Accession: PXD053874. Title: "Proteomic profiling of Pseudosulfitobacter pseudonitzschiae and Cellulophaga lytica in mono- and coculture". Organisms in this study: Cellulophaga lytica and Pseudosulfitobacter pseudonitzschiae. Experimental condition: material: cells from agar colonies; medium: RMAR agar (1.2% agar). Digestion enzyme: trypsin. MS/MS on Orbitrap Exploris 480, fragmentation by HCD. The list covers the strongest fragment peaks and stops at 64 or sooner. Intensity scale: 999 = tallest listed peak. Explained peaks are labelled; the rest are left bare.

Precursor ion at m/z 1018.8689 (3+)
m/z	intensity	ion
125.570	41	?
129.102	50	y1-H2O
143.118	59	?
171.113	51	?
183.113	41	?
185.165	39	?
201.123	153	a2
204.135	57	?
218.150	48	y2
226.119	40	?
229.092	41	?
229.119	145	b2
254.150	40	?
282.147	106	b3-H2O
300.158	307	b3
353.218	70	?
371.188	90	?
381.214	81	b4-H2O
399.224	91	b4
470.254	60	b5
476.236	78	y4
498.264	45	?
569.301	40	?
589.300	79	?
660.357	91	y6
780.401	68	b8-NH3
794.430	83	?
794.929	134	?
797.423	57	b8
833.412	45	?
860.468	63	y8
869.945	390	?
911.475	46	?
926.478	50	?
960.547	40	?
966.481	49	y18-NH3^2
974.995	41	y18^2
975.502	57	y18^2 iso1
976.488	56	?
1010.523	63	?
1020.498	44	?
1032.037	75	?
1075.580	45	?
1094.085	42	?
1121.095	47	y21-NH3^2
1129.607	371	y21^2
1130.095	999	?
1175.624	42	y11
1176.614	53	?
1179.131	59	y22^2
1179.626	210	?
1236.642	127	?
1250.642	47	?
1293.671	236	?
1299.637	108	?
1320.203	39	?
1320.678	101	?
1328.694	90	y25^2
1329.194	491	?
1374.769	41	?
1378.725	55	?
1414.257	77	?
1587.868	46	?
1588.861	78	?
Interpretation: EVAVANNVPVIQSSDKDLTDVSIAIEEAK, probability 0.90
Chemical formula: C131H220N34O49
Monoisotopic mass: 3053.5768 Da
Error: +2.6 ppm
Matched intensity: 32%
Bonds covered: 12 of 28
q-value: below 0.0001
From protein: Pyruvate carboxylase (Celly_0558, F0RAK0)
Protein's organism: Cellulophaga lytica
Measured neutral mass: 3053.585 Da
Residues the ladder does not order: E1-V2, P9-I11, Q12-L18, T19-V21, S22-I23, A24-I25, A28-K29